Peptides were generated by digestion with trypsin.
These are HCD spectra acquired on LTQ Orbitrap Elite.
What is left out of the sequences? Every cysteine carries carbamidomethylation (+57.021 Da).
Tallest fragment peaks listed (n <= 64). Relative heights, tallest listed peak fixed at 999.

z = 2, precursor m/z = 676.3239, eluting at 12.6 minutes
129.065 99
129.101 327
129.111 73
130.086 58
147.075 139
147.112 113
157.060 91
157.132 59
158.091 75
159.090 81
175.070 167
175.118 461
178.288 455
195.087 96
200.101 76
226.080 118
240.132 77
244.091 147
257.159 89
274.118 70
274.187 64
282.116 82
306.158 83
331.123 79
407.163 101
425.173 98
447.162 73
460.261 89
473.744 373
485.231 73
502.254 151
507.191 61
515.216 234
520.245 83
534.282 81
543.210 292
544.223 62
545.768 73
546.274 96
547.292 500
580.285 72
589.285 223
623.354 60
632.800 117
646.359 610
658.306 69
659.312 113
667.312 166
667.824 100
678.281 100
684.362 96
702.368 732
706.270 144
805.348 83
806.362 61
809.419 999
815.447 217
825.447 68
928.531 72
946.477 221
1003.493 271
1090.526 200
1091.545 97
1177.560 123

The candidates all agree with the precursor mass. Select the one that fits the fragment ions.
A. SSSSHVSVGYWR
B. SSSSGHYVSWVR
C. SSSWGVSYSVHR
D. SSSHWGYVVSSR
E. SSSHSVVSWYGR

B; SSSSGHYVSWVR. A count of matched b and y ions gives 9 for A, 18 for B, 7 for C, 7 for D and 7 for E.

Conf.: very high, 99%
Peak annotations:
175.118  y1 +R
274.187  y2 +V
460.261  y3 +W
547.292  y4 +S
646.359  y5 +V
809.419  y6 +Y
946.477  y7 +H
473.744  y7^2
1003.493  y8 +G
502.254  y8^2
1090.526  y9 +S
545.768  y9^2
1177.560  y10 +S
589.285  y10^2
632.800  y11^2 +S
175.070  b2 +SS
543.210  b6
706.270  b7 +Y
158.091  y1-17
257.159  y2-17
580.285  y10-18^2
157.060  b2-18
244.091  b3-18
331.123  b4-18
147.075  a2
515.216  a6
678.281  a7
667.312  prec-18^2
195.087  int. GH
282.116  int. SGH
129.111  R immonium
159.090  W immonium
546.274  y9^2 13C